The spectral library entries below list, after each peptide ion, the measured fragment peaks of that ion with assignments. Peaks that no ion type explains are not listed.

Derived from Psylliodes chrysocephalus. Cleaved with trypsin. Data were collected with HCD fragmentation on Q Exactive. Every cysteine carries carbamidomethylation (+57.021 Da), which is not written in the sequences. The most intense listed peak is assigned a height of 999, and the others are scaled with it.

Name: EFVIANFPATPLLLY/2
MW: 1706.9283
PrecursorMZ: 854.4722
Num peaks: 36
120.081 319 Imm-F
136.076 283 Imm-Y
173.092 141 AT internal
182.081 443 y1
183.149 599 PL-CO internal
199.181 389 LL-CO internal
211.144 791 PL internal
227.176 421 LL internal
249.124 365 a2
252.134 237 PAT-H2O internal
259.107 148 b2-H2O
270.144 309 PAT internal
277.118 913 b2
284.197 226 VIA internal
295.165 999 y2
299.172 222 IAN internal
324.228 991 PLL internal
358.176 350 b3-H2O
376.187 873 b3
437.312 358 PLLL internal
471.259 250 b4-H2O
480.283 299 PATPL internal
489.270 178 b4
542.294 162 b5-H2O
560.310 186 b5
593.366 402 PATPLL internal
618.387 472 y5
657.327 227 b6-NH3
674.351 383 b6
772.457 959 y7-H2O
803.407 383 b7-H2O
804.397 464 b7-NH3
821.421 738 b7
1072.541 369 b10-H2O
1090.547 461 b10
1300.688 174 b12
Confidence: 99%

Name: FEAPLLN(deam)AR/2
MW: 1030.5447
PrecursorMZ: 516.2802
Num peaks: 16
86.097 999 Imm-L/I
120.081 645 Imm-F
175.119 187 y1
246.156 451 y2
249.124 388 a2
277.118 479 b2
282.181 96 APL internal
342.705 237 y6++
348.157 57 b3
361.183 94 y3
378.222 50 y7++
395.264 70 APLL internal
474.267 87 y4
587.355 59 y5
684.403 271 y6
755.443 172 y7
Confidence: 99%